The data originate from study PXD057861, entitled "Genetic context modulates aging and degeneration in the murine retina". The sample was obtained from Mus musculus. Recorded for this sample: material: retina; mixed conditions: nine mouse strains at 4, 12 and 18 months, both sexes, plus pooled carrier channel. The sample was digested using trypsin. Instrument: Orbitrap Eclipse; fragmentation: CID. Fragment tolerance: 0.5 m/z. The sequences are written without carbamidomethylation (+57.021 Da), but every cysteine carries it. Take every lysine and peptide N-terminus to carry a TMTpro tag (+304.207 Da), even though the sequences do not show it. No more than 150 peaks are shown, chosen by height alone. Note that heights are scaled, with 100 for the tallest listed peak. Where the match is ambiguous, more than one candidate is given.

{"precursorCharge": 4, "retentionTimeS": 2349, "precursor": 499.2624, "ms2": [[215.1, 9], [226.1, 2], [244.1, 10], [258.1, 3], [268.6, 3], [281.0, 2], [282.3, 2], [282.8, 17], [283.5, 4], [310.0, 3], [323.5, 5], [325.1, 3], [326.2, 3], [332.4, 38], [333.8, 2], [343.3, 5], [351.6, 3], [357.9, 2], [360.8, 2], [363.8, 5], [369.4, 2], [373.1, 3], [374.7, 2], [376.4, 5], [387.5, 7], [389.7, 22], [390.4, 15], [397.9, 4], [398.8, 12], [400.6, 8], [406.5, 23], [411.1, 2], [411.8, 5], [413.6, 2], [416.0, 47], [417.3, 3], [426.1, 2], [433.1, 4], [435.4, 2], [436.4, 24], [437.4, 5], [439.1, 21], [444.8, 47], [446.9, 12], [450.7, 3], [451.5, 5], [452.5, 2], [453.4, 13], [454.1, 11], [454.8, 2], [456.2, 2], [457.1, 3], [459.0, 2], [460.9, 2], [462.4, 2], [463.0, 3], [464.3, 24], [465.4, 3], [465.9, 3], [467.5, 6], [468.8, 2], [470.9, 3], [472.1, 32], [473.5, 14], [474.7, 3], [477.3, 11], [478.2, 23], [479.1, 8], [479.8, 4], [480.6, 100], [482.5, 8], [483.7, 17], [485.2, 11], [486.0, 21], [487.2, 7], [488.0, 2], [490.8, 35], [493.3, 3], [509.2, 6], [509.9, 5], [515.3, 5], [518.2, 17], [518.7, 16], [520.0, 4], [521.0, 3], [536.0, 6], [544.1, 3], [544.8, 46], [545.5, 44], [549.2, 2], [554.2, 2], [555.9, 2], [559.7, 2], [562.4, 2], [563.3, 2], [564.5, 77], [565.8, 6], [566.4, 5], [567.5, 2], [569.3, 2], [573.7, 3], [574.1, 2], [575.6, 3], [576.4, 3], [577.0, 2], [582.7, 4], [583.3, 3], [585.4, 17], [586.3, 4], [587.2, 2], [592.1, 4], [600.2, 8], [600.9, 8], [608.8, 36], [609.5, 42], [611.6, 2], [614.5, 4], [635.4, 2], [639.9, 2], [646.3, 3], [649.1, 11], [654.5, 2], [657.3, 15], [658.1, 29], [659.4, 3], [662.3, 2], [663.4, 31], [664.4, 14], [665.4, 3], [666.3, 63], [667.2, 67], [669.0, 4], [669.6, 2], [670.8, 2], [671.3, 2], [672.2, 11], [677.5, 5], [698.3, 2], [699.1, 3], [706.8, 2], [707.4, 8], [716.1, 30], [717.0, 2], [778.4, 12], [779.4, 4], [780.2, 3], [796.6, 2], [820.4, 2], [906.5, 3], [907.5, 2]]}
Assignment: MQVDQEEGGHQK (prob. 0.99)
Elemental formula: C71[13C]14H138N20[15N]4O28S
Calculated mass: 1993.0184 Da
Precursor mass error: +1.0 ppm
Share of listed intensity explained: 38%
Protein match: Heat shock 70 kDa protein 4L (Hspa4l, P48722)
Order not fixed by the main ion series: G8-K12
What each peak is: 406.5 y8+++, 416.0 y5++, 436.4 b1, 437.4 b1 M+1, 444.8 y9+++, 480.6 y6++, 518.2 b6++, 544.8 y7++, 564.5 b2, 608.8 y8++, 663.4 b3, 664.4 b3 M+1, 666.3 y9++, 716.1 y10++, 778.4 b4, 779.4 b4 M+1, 906.5 b5, 907.5 b5 M+1